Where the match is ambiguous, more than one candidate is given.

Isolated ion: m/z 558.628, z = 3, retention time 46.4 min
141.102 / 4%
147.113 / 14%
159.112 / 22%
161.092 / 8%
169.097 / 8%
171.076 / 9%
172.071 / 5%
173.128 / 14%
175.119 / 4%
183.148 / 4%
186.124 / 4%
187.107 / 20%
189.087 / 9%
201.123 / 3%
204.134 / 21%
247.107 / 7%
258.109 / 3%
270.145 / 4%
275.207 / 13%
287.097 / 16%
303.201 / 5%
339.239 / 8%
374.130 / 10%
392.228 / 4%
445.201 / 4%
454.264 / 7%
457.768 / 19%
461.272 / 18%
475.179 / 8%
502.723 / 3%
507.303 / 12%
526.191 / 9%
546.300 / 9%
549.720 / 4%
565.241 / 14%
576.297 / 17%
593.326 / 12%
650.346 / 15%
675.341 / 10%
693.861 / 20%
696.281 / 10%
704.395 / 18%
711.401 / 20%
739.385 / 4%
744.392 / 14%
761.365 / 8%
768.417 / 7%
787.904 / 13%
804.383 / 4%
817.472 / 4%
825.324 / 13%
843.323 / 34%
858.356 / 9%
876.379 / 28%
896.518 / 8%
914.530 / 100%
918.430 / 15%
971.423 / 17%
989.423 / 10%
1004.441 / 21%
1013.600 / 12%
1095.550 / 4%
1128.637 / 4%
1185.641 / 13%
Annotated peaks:
  147.11 y1
  204.13 y2
  303.20 y3
  461.27 y5
  576.30 y6
  704.40 y7
  817.47 y8
  914.53 y9
  457.77 y9²⁺
  1013.60 y10
  507.30 y10²⁺
  1128.64 y11
  1185.64 y12
  593.33 y12²⁺
  650.35 y13²⁺
  693.86 y14²⁺
  744.39 y15²⁺
  787.90 y16²⁺
  187.11 b2
  186.12 y2-H2O
  896.52 y9-H2O
  169.10 b2-H2O
  270.15 b3-H2O
  159.11 a2
  161.09 internal ST-CO
  171.08 internal ST-H2O
  172.07 internal NG
  173.13 internal TV-CO
  189.09 internal ST
  201.12 internal TV
  287.10 internal NGD
  339.24 internal PLK
  374.13 internal SNGD
  454.26 internal PLKD
Putative peptide: VSTSNGDVPLKDGTVGK
Confidence: 99%
Modified residues: none | Intensity explained: 61% | Bond coverage: 15 of 16 | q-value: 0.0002 | Source protein: Senataxin (Setx, A0A8I5ZYQ6) | Position in protein: 753-769 | Species: Rattus norvegicus | Measured neutral mass: 1672.862 Da | Residues whose order the peaks leave open: G13-T14

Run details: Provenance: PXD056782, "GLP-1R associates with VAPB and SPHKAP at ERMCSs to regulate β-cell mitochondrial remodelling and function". organism=Rattus norvegicus. enzyme=trypsin. Spectra were acquired by HCD fragmentation; the instrument was Q Exactive.